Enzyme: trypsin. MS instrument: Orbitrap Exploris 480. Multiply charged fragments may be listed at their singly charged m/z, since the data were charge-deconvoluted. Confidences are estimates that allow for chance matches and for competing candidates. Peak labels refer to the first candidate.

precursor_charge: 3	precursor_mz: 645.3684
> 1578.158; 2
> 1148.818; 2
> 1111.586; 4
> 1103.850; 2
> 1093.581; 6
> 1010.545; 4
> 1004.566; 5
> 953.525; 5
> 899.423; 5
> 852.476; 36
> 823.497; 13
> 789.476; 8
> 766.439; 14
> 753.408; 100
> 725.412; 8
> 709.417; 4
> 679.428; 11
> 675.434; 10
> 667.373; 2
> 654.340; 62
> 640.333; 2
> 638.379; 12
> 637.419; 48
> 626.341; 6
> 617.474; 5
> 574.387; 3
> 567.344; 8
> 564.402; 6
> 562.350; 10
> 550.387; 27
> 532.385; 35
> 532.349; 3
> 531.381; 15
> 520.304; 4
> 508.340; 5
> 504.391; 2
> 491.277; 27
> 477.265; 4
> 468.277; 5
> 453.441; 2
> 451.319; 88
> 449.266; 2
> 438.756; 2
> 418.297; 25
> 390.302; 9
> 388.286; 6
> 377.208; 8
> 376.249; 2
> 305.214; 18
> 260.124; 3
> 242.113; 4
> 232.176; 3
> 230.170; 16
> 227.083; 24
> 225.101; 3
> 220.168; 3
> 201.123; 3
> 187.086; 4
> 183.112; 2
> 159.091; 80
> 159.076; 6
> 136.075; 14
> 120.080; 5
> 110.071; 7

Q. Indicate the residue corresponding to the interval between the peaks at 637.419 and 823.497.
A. With a residue mass of 186.079, tryptophan (W) matches the gap of 186.078.

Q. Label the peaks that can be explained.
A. 136.075 [immonium Y], 159.076 [int. TG], 159.091 [immonium W], 183.112 [int. VT-H2O], 201.123 [int. VT], 242.113 [int. TGT-H2O], 260.124 [int. TGT], 305.214 [intact tag], 376.249 [b1], 451.319 [y1], 491.277 [b2], 550.387 [y2], 626.341 [a3], 637.419 [y3], 654.340 [b3], 725.412 [a4], 753.408 [b4], 823.497 [y4], 852.476 [b5], 953.525 [b6], 1010.545 [b7], 1093.581 [b8-H2O], 1111.586 [b8]

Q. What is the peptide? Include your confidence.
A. (+304.21)-ADYVVTGTWSVK(+304.21) (high, 99%)

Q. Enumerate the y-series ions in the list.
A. y1, y2, y3 and y4.

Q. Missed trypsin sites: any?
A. None present.

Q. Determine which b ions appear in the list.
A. b1, b2, b3, b4, b5, b6, b7 and b8.